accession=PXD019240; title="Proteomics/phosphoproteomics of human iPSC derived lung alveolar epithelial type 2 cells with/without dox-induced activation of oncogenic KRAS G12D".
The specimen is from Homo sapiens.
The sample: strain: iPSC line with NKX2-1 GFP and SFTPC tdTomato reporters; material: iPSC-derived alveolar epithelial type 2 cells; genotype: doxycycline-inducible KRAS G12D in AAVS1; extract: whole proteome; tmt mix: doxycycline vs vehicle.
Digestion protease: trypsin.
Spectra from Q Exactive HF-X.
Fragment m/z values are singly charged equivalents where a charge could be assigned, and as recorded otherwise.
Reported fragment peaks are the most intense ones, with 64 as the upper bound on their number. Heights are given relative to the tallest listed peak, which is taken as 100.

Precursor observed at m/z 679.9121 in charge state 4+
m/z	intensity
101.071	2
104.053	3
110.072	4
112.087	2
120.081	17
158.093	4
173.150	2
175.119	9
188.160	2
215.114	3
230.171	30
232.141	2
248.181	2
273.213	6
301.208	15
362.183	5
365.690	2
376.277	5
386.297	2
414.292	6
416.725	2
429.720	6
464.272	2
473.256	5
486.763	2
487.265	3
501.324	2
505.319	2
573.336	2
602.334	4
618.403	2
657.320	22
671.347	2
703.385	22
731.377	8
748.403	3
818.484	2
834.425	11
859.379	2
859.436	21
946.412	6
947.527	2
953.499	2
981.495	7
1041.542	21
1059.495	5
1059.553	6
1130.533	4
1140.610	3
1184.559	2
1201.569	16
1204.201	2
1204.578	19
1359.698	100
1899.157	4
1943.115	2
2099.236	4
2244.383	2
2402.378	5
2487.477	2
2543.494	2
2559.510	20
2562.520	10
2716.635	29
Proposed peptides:
  [+229.1629]-AGDVEK[+229.1629]IQK[+229.1629]LEAELEK[+229.1629]	0.90
Elemental formula: C110[13C]16H214N24[15N]4O36 | Theoretical neutral mass: 2715.6194 Da | Mass error: -0.0 ppm | Matched intensity: 21% | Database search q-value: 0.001 | From protein: Unconventional myosin-Vc (MYO5C, Q9NQX4) | Protein positions: 920-935 | Residues the ladder does not order: G2-D3, V4-L10, A12-E13
Assignments: 101.071: immonium Q; 230.171: whole tag; 273.213: a1; 301.208: b1; 376.277: y1; 473.256: b3; 505.319: y2; 618.403: y3; 818.484: y5; 947.527: y6; 1899.157: b11; 2099.236: b13; 2244.383: y13; 2716.635: precursor